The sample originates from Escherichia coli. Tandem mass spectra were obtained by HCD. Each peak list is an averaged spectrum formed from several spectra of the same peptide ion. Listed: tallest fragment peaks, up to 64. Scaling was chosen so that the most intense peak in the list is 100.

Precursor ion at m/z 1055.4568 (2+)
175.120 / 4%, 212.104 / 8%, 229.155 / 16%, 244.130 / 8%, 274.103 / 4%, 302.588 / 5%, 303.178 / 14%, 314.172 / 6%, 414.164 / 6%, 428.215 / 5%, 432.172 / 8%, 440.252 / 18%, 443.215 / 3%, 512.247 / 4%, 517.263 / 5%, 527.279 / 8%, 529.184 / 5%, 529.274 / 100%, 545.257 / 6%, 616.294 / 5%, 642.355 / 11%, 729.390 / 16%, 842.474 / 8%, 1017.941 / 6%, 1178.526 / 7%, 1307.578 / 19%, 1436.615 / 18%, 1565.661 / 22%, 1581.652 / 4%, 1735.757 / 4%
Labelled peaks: 175.120 is y1 | 303.178 is y2 | 529.274 is y4 | 642.355 is y5 | 729.390 is y6 | 842.474 is y7 | 1307.578 is y9 | 1436.615 is y10 | 1565.661 is y11 | 1735.757 is y13 | 274.103 is b3 | 432.172 is b5 | 545.257 is b6 | 1581.652 is b13 | 512.247 is y4-17 | 414.164 is b5-18 | 517.263 is a6
Putative IDs: {"SGETGIEEGC(gsh)LSIPEQR": "almost certain"}
PTMs: glutathionylation on C10 | Formula: C83H136N24O36S2 | Calculated monoisotopic mass: 2108.8990 Da | Share of listed intensity explained: 72% | Bond coverage: 12 of 16 | Species: Escherichia coli | Order not shown by the fragments: S1-E3, G9-C10, P14-E15